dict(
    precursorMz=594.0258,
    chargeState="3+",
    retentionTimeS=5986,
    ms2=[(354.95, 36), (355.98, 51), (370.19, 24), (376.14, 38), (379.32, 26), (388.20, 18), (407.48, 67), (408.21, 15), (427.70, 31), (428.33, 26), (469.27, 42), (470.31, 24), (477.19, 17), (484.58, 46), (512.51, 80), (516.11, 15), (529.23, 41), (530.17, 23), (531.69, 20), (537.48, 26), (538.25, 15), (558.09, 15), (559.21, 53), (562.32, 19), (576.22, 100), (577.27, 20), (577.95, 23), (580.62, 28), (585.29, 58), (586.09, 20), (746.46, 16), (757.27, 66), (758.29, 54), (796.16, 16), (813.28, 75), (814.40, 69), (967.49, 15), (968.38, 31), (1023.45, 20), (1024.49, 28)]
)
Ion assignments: 516.11 (y4) | 813.28 (y7 +PTV) | 407.48 (y7^2) | 1023.45 (y9 +PL) | 512.51 (y9^2) | 577.95 (y10^2 +M) | 529.23 (b3 +[TMT6plex]-LSV) | 757.27 (b5 +PM) | 379.32 (b5^2) | 967.49 (b7 +PL) | 484.58 (b7^2) | 746.46 (b12^2)
What it could be:
1. [TMT6plex]-LSVPMPLPTVLLDR (0.90)
Modifications: a TMT 6/10/11-plex tag on the N-terminus
Precursor error: +1.4 ppm
Share of listed intensity explained: 35%
Bonds covered: 6 of 13
From protein: DmX-like protein 2 (DMXL2, Q8TDJ6)
Location: 480-493

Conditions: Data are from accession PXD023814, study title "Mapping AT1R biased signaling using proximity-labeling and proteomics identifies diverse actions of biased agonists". The sample is from Homo sapiens. Sample conditions: material: cells (streptavidin-enriched proximity-labeled proteins); genotype: doxycycline-inducible AT1R-APEX overexpression; extract: biotin-streptavidin enrichment; method: TMT multiplexed labeling, Orbitrap. Digestion was done with trypsin. Fragmentation type: CID. Expect fragment mass errors of up to 0.5 m/z.